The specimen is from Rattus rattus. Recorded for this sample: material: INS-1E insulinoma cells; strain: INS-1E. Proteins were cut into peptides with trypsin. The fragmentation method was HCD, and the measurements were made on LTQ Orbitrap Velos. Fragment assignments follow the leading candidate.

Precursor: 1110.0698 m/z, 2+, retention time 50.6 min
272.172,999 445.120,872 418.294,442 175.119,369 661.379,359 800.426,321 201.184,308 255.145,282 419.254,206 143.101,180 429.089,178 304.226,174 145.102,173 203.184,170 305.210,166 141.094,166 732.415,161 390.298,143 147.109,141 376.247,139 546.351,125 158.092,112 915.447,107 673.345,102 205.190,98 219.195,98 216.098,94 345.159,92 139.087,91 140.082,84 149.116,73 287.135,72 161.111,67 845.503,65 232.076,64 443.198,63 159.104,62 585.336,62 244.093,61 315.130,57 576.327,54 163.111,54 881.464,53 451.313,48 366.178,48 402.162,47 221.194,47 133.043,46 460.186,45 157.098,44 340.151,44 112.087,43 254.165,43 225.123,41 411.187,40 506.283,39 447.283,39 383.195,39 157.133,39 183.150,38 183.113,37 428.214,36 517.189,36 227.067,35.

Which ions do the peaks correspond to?
175.12 is y1 +R | 272.17 is y2 +P | 585.34 is y5 +ALE | 800.43 is y7 +SQ | 915.45 is y8 +D | 418.29 is b1 +[+304.2054]-I | 546.35 is b2 +Q | 661.38 is b3 +D | 732.42 is b4 +A | 845.50 is b5 +L | 158.09 is y1-NH3 | 254.17 is y2-H2O | 255.15 is y2-NH3 | 383.20 is y3-H2O | 390.30 is a1 | 216.10 is internal SQ | 232.08 is internal C[+57.0215]A | 244.09 is internal QD | 287.14 is internal SQA | 315.13 is internal QDA | 345.16 is internal ALC[+57.0215] | 402.16 is internal DSQA | 428.21 is internal QDAL | 460.19 is internal DALC[+57.0215] | 112.09 is immonium R-NH3 | 133.04 is immonium C(cam) | 305.21 is intact tag

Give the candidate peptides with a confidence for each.
[+304.2054]-IQDALC[+57.0215]ALDDSQALEPR 99%

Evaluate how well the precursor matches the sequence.
Since the calculated m/z is 1110.0676, the error works out to +2.0 ppm.